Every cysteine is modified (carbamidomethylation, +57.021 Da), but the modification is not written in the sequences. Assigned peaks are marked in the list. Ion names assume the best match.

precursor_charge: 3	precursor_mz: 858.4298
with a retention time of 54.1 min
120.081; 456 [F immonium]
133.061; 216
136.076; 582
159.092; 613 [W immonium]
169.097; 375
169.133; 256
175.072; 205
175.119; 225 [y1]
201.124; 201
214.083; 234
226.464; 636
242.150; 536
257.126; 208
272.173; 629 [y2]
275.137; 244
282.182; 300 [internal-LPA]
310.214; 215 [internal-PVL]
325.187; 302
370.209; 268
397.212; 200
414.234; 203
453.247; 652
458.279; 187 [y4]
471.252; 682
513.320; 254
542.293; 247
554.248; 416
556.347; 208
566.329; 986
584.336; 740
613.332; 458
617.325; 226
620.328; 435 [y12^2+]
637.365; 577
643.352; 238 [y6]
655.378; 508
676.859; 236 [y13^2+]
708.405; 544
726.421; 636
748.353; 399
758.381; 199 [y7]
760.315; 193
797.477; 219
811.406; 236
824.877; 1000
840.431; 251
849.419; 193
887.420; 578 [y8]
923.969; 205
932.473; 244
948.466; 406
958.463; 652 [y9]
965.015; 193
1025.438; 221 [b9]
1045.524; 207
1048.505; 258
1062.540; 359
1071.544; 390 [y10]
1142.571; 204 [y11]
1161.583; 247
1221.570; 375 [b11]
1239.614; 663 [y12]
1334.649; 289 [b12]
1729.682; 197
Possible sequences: {"MVGTSTWFDPVLPALAEDNASVPR": "very strong, 99%"}
Formula: C115H177N29O36S
Calculated monoisotopic mass: 2572.2632 Da
Error: +1.7 ppm
Bonds covered: 12 of 23
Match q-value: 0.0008
Neutral mass: 2572.268 Da
Order taken from the database: M1-D9, P10-V11, N19-A20, S21-V22

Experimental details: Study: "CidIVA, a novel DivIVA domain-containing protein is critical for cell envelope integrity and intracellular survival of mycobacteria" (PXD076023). Conditions of this sample: organism: Mycobacterium smegmatis; material: cell lysate immunoprecipitate; treatment: anti-FLAG pull-down; time: 12 h growth. The proteins had been digested by trypsin. Acquisition: HCD on orbitrap.